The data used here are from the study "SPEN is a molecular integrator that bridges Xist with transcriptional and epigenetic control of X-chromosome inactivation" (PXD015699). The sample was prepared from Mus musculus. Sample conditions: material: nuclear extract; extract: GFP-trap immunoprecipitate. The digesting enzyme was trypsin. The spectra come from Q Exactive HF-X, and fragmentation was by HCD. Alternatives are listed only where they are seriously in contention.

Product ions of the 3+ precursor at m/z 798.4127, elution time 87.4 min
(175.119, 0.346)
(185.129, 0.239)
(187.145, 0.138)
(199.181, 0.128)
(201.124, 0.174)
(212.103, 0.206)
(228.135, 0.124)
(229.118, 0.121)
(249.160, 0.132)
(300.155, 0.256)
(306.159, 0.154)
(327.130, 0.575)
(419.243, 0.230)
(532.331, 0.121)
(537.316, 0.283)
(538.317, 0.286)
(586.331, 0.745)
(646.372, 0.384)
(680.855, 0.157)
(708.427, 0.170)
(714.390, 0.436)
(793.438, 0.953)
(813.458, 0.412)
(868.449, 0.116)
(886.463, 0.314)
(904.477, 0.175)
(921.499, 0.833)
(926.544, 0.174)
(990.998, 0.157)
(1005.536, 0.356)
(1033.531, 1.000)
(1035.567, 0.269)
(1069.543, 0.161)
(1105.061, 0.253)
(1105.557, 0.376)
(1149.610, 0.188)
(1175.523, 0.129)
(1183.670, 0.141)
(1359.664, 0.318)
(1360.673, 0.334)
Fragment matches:
ion	m/z
y1	175.119
y2	306.159
y3	419.243
y4	532.331
y5	646.372
y6	793.438
y7	921.499
y9	1149.610
y11²⁺	680.855
y16²⁺	990.998
y18²⁺	1105.061
b2	185.129
b3	300.155
b8	886.463
b9	1033.531
b12	1359.664
y7-NH3	904.477
b8-H2O	868.449
a9	1005.536
internal LD-CO	201.124
internal PN	212.103
internal NI	228.135
internal LD	229.118
internal PND	327.130
y18²⁺+i	1105.557
b12+i	1360.673
Ranking:
#1 ALDITRESFPNDLQFNILMR, confident, 99%
Modifications: none
Formula: C106H169N29O32S
Precursor mass error: -1.9 ppm
Intensity explained: 70%
Bonds covered: 14 of 19
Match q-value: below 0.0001
Protein: CLIP-associating protein 2 (Clasp2, Q8BRT1)
Residues: 752-771
Protein's organism: Mus musculus
Observed mass: 2392.216 Da